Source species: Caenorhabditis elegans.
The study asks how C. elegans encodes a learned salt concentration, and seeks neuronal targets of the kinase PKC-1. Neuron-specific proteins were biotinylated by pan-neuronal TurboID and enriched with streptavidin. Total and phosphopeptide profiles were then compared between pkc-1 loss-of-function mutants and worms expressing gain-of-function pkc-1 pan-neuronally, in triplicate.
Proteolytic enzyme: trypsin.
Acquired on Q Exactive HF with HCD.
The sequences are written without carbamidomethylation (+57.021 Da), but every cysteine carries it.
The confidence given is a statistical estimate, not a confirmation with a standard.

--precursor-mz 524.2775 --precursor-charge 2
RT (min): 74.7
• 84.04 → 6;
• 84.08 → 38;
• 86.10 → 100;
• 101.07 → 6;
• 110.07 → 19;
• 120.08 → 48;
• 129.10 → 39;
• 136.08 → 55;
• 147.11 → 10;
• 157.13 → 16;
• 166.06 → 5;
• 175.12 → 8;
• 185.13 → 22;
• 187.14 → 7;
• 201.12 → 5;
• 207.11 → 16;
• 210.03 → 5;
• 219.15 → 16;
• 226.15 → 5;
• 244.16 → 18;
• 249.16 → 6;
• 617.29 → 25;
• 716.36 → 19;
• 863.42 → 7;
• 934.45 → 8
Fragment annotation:
y1 +K	147.11
y2 +P	244.16
y6	617.29
y7 +V	716.36
y8 +F	863.42
b2 +IA	185.13
y1-H2O	129.10
y2-H2O	226.15
a2	157.13
K-NH3 immonium	84.08
L/I immonium	86.10
F immonium	120.08
First choice: IAFVSGDNPK
ID confidence: 99%
Alternatives: none found
Modifications: none; Theoretical neutral mass: 1046.5397 Da; Mass error: +0.8 ppm; Explained intensity: 68%; Protein match: 4-coumarate--CoA ligase (acs-14, Q19339); Protein positions: 36-45; Taxon: Caenorhabditis elegans